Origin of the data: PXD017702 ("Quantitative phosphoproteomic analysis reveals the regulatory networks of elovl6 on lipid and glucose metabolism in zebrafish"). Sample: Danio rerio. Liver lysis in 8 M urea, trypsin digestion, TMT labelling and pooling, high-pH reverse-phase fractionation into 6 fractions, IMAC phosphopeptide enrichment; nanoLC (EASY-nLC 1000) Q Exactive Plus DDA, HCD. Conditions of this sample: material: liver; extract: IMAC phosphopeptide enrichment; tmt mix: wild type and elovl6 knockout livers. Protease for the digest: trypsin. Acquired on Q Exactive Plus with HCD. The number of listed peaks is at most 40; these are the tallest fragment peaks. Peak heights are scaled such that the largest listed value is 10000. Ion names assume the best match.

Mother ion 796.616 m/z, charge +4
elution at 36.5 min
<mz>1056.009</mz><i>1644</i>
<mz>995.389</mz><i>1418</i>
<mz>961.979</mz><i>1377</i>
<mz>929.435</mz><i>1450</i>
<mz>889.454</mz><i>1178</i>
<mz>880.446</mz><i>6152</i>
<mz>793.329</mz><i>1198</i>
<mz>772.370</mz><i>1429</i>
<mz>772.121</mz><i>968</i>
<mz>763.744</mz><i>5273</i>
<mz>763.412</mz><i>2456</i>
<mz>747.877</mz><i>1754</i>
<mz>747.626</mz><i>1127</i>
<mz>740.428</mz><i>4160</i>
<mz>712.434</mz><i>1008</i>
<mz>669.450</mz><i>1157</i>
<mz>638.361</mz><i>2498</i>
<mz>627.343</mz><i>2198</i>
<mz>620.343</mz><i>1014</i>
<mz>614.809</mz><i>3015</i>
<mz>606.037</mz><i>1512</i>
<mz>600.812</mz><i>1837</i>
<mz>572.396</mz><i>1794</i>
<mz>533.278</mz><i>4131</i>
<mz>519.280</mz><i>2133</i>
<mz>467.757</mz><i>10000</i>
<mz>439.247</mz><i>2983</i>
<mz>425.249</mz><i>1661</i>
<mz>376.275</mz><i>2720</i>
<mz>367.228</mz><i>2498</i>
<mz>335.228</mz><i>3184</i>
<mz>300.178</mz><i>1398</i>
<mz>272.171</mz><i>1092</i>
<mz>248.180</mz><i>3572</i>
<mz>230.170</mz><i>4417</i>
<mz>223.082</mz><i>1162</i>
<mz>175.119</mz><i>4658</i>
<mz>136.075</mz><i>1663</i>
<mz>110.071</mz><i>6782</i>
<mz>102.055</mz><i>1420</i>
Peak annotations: y1 (175.119), b1 (367.228), b3 (627.343), b4 (740.428), b5++ (439.247), b6++ (467.757), b7++ (533.278), b8++ (614.809), y17-H3PO4++ (929.435), a4 (712.434), precursor-H3PO4++++ (772.121), E immonium (102.055), H immonium (110.071), Y immonium (136.075), tag ion (230.170), precursor-H3PO4++++ isotope (772.370)
Call: [+229.1629]-HPYIHGMYPAPLAQPERGS[+79.9663]MAS[+79.9663]LDR, high
Modifications: a TMT 6/10/11-plex tag on the N-terminus, phosphorylation on S19 and phosphorylation on S22 | Formula: C131[13C]4H210N37[15N]O43P2S2 | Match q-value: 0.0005 | Protein: ARVCF delta catenin family member b isoform X1 (arvcfb, A0A8M3B2J5) | Organism: Danio rerio | Order taken from the database: P2-Y3, P9-D24